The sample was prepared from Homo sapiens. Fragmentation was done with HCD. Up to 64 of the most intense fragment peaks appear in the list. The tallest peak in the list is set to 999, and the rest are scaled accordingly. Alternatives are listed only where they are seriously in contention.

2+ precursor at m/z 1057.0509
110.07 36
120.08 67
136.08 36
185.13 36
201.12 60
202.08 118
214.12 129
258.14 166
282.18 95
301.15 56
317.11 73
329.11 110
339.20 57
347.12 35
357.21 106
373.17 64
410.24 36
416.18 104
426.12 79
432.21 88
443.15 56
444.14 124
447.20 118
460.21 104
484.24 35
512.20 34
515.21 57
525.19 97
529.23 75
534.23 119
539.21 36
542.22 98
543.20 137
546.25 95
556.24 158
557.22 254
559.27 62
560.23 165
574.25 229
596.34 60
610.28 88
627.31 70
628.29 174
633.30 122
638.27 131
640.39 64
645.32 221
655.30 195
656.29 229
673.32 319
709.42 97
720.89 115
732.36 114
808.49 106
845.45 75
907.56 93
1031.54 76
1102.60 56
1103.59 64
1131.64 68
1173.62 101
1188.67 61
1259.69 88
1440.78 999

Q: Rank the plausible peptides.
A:
1) VNSDSGIPGLAASVLVVSHGAY [99%]

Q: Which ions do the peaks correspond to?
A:
- 110.07: imm H
- 136.08: imm Y
- 185.13: internal-LA
- 202.08: internal-NS
- 214.12: b_2
- 258.14: internal-SGI
- 301.15: b_3
- 317.11: internal-NSD
- 339.20: internal-PGLA
- 347.12: internal-SDSG
- 373.17: internal-DSGI
- 410.24: internal-PGLAA
- 416.18: b_4
- 447.20: y_4
- 534.23: y_5
- 542.22: b_6-18
- 543.20: b_6-17
- 560.23: b_6
- 633.30: y_6
- 645.32: a_7
- 655.30: b_7-18
- 656.29: b_7-17
- 673.32: b_7
- 720.89: y_15^2
- 732.36: y_7
- 845.45: y_8
- 1031.54: y_10
- 1102.60: y_11
- 1103.59: y_11 iso1
- 1173.62: y_12
- 1440.78: y_15

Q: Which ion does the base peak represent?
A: m/z: 1440.78 | Ion: y_15 | Description: the last 15 residues (PGLAASVLVVSHGAY), charge 1+

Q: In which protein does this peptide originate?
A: Fructose-2,6-bisphosphatase TIGAR (TIGAR, Q9NQ88), residues 180 to 201.

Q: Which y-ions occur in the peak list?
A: y4, y5, y6, y7, y8, y10, y11, y12 and y15.